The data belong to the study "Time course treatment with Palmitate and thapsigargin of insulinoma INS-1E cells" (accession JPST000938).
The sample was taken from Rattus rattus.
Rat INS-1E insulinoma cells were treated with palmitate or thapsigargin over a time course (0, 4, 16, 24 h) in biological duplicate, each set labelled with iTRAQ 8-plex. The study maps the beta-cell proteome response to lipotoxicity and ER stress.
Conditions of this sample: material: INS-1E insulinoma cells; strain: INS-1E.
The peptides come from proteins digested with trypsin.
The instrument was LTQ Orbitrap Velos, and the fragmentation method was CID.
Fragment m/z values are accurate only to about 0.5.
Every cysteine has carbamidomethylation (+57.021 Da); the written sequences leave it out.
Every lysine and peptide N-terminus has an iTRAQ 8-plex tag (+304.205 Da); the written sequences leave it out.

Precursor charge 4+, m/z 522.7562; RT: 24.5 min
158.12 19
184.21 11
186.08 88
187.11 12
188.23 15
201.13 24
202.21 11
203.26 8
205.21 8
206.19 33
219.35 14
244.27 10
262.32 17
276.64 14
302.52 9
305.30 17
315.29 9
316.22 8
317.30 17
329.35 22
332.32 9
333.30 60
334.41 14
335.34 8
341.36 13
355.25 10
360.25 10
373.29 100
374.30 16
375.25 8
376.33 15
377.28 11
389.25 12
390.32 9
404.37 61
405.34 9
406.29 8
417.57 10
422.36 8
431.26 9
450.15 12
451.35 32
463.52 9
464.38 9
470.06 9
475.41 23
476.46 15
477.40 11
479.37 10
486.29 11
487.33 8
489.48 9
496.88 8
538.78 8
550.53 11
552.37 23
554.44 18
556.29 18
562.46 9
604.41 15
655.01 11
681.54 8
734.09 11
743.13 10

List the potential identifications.
- VAEDDEDDDVETK [very strong]

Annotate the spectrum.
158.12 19 unknown
184.21 11 unknown
186.08 88 unknown
187.11 12 unknown
188.23 15 unknown
201.13 24 unknown
202.21 11 unknown
203.26 8 unknown
205.21 8 unknown
206.19 33 unknown
219.35 14 unknown
244.27 10 unknown
262.32 17 unknown
276.64 14 unknown
302.52 9 unknown
305.30 17 unknown
315.29 9 unknown
316.22 8 unknown
317.30 17 unknown
329.35 22 unknown
332.32 9 unknown
333.30 60 unknown
334.41 14 unknown
335.34 8 unknown
341.36 13 unknown
355.25 10 unknown
360.25 10 unknown
373.29 100 unknown
374.30 16 unknown
375.25 8 unknown
376.33 15 a1+
377.28 11 unknown
389.25 12 unknown
390.32 9 unknown
404.37 61 b1+
405.34 9 b1+ isotope
406.29 8 unknown
417.57 10 unknown
422.36 8 unknown
431.26 9 unknown
450.15 12 unknown
451.35 32 y1+
463.52 9 unknown
464.38 9 unknown
470.06 9 unknown
475.41 23 b2+
476.46 15 unknown
477.40 11 unknown
479.37 10 unknown
486.29 11 unknown
487.33 8 unknown
489.48 9 unknown
496.88 8 y6-H2O++
538.78 8 unknown
550.53 11 unknown
552.37 23 y2+
554.44 18 unknown
556.29 18 unknown
562.46 9 unknown
604.41 15 b3+
655.01 11 b9++
681.54 8 y3+
734.09 11 unknown
743.13 10 y10++

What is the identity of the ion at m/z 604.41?
Ion: b3+. m/z: 604.41. Corresponds to the first 3 residues (VAE), charge 1+.

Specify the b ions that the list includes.
b1, b2, b3 and b9.

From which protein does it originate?
Prothymosin alpha (Ptma, P06302, Rattus norvegicus), residues 91 to 103; number of other genes with the same peptide: 2.

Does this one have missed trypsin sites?
No site was missed.